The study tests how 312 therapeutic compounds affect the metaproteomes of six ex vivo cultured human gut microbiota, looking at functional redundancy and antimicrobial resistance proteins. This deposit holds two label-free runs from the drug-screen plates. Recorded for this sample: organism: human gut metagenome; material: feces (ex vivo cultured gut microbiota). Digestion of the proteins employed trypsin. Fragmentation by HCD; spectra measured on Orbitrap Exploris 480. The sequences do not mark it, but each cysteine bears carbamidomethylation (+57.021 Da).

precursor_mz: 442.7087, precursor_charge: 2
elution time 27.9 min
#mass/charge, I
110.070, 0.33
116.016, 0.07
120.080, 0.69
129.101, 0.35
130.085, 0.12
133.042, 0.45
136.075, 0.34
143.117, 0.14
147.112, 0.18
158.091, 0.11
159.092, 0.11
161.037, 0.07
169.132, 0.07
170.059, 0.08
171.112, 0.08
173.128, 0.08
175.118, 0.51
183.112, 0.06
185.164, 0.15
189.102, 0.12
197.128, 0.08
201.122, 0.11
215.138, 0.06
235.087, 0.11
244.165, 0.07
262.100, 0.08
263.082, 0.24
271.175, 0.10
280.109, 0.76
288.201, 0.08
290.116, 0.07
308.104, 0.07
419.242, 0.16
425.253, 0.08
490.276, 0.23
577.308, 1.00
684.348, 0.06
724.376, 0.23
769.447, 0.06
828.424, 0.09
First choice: CFSAMLR [0.99]
Molecular formula: C37H61N11O10S2
Intensity explained: 57%
Neutral mass: 883.403 Da
Stretches of unproven order: none
Labelled peaks:
577.308 → y5
280.109 → a2
120.080 → F immonium
175.118 → y1
133.042 → a1
724.376 → y6
490.276 → y4
419.242 → y3
158.091 → y1-NH3
271.175 → y2-NH3
288.201 → y2
290.116 → int. SAM
308.104 → b2